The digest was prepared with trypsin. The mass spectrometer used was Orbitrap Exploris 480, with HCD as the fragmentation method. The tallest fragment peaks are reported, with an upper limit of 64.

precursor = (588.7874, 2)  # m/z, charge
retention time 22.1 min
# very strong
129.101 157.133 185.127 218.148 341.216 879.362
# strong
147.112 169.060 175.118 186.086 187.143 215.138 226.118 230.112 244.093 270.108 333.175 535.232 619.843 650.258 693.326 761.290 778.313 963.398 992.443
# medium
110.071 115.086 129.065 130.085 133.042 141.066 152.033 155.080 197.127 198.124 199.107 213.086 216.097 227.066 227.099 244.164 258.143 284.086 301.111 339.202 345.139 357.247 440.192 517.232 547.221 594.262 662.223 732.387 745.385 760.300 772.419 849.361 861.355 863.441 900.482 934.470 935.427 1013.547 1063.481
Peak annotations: y(1)-H2O 129.101; y(1)-NH3 130.085; y(1) 147.112; a(2) 157.133; b(2) 185.127; int(IT-CO) 187.143; int(IT-H2O) 197.127; int(IT) 215.138; int(QD-CO) 216.097; y(2) 218.148; int(TQ) 230.112; int(QD) 244.093; y(3) 333.175; int(TQD) 345.139; y(5) 535.232; y(6) 650.258; y(7)-H2O 760.300; y(7)-NH3 761.290; y(7) 778.313; y(8)-H2O 861.355; y(8) 879.362; y(9) 992.443; y(10) 1063.481
Matches:
1) LAITQDSDN(deam)AK [0.99]
Elemental formula: C48H81N13O21; Mass error: -5.7 ppm; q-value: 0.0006; Stretches of unproven order: S7-D8